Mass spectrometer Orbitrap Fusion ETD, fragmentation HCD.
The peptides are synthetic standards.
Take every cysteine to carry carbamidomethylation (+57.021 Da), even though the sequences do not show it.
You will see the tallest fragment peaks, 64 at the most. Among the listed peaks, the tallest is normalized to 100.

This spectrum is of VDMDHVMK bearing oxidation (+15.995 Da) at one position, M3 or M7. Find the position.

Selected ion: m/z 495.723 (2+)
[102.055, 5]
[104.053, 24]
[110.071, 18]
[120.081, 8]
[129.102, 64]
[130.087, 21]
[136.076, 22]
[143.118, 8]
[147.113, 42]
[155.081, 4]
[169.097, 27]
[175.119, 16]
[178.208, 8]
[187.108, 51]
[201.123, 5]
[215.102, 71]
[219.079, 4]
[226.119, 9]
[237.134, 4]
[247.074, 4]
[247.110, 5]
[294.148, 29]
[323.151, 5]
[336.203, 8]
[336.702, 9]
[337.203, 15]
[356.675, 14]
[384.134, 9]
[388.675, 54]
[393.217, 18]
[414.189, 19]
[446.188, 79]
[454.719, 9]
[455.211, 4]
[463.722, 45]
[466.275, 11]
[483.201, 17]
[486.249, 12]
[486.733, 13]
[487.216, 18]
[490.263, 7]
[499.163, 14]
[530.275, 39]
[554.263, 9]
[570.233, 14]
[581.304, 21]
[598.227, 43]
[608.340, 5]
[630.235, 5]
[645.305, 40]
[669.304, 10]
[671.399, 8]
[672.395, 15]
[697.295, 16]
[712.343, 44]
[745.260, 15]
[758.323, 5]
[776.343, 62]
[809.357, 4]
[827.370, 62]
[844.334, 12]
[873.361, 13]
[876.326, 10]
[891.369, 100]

The modification lies on M7, hence VDMDHVM(ox)K. Modification at M7 explains y4 at 530.275, b5 at 598.227 and y5 at 645.305; modification at M3 does not.

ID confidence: 99%
Labelled peaks: 104.053 immonium M; 110.071 immonium H; 129.102 y1-H2O; 130.087 y1-NH3; 147.113 y1; 187.108 a2; 215.102 b2; 219.079 int DM-CO; 237.134 int HV; 247.074 int DM; 247.110 int VM(ox); 294.148 y2; 323.151 y5++; 356.675 y6-CH4SO++; 384.134 int MDH; 388.675 y6++; 393.217 y3; 414.189 y7-CH4SO++; 446.188 y7++; 463.722 parent-CH4SO++; 466.275 y4-CH4SO; 483.201 int MDHV; 499.163 int DMDH; 530.275 y4; 570.233 a5; 581.304 y5-CH4SO; 598.227 b5; 645.305 y5; 669.304 a6; 697.295 b6; 712.343 y6-CH4SO; 776.343 y6; 827.370 y7-CH4SO; 844.334 b7; 873.361 y7-H2O; 891.369 y7